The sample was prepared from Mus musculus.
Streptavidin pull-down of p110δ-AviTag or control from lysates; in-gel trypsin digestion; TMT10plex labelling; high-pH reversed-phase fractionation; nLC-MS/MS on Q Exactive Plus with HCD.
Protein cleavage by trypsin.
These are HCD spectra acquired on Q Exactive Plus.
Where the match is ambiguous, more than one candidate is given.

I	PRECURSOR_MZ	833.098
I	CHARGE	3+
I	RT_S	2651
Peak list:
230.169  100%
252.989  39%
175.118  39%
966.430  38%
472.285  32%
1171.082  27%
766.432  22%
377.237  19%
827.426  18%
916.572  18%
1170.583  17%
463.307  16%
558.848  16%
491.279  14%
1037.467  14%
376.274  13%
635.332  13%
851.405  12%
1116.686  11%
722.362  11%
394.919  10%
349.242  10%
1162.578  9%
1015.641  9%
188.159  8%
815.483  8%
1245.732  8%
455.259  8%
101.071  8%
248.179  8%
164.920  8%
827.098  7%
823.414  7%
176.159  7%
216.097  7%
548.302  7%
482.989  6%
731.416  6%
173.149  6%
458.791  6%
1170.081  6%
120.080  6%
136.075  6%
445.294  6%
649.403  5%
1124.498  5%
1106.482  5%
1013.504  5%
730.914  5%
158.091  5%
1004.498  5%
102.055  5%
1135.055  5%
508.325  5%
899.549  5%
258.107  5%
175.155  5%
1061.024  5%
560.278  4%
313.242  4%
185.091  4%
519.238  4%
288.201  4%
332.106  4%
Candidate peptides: {"(+229.16)-FNGSSEDASQETVSK(+229.16)PSLR": "99%"}
Elemental formula: C100[13C]8H175N27[15N]2O38
Calculated mass: 2496.2862 Da
Explained intensity: 71%
Cleavages seen: 16 of 18
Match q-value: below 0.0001
Order not shown by the fragments: S14-K15, P16-S17
Annotated peaks: 101.071 (immonium Q) | 102.055 (immonium E) | 120.080 (immonium F) | 158.091 (y1-NH3) | 175.118 (y1) | 185.091 (internal PS) | 216.097 (internal SQ) | 230.169 (tag ion) | 258.107 (internal QE) | 288.201 (y2) | 332.106 (internal SED) | 349.242 (a1) | 377.237 (b1) | 445.294 (internal SK(+229.16)) | 455.259 (y4-NH3) | 458.791 (y6++) | 472.285 (y4) | 491.279 (b2) | 508.325 (y7++) | 548.302 (b3) | 558.848 (y8++) | 635.332 (b4) | 722.362 (b5) | 730.914 (y11++) | 731.416 (y11++ M+1) | 766.432 (y12++) | 823.414 (a6) | 827.098 (p-H2O+++) | 827.426 (p-NH3+++) | 851.405 (b6) | 899.549 (y6-NH3) | 916.572 (y6) | 966.430 (b7) | 1004.498 (b15-H2O++) | 1013.504 (b15++) | 1015.641 (y7) | 1037.467 (b8) | 1061.024 (y18++) | 1106.482 (b9-H2O) | 1116.686 (y8) | 1124.498 (b9) | 1245.732 (y9)